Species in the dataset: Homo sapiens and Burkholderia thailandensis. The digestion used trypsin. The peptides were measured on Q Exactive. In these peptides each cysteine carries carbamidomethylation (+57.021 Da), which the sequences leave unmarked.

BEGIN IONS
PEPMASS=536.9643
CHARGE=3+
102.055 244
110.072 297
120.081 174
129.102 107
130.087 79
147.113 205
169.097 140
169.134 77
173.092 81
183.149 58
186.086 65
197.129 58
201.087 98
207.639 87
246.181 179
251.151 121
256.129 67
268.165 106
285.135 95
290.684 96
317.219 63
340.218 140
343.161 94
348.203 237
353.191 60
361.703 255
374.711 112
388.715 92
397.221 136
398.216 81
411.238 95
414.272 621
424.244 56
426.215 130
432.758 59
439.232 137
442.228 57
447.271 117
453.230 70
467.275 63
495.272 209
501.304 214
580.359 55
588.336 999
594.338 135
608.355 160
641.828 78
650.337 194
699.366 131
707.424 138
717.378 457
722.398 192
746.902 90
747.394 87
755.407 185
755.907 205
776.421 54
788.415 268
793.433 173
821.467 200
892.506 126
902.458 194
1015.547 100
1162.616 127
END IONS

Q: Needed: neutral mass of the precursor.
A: 1607.871 Da, where the mass equals 3 times (m/z − 1.00728).

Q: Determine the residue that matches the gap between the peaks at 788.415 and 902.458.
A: Spacing 114.043 -> asparagine (N), residue mass 114.043.

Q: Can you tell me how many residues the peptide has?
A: It contains 15 residues.

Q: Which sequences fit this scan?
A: {"VPLHFLNAESSPAVK": "almost certain"}

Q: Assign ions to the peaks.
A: y1 = 147.11, y2 = 246.18, y3 = 317.22, y4 = 414.27, y4^2 = 207.64, y5 = 501.30, y6 = 588.34, y7 = 717.38, y8 = 788.42, y9 = 902.46, y10 = 1015.55, y11 = 1162.62, y12^2 = 650.34, y14^2 = 755.41, b2 = 197.13, b4 = 447.27, b5 = 594.34, b6 = 707.42, b7 = 821.47, b7^2 = 411.24, b8 = 892.51, y1-18 = 129.10, y1-17 = 130.09, y7-18 = 699.37, y12-17^2 = 641.83, a2 = 169.13, PA internal = 169.10, AE-28 internal = 173.09, NA internal = 186.09, AE internal = 201.09, LH internal = 251.15, SPA internal = 256.13, PAV internal = 268.17, HF internal = 285.14, SSPA internal = 343.16, PLH internal = 348.20, LHF internal = 398.22, PLHF internal = 495.27, PLHFL internal = 608.36, PLHFLN internal = 722.40, immonium E = 102.06, immonium H = 110.07, immonium F = 120.08, y14^2 iso1 = 755.91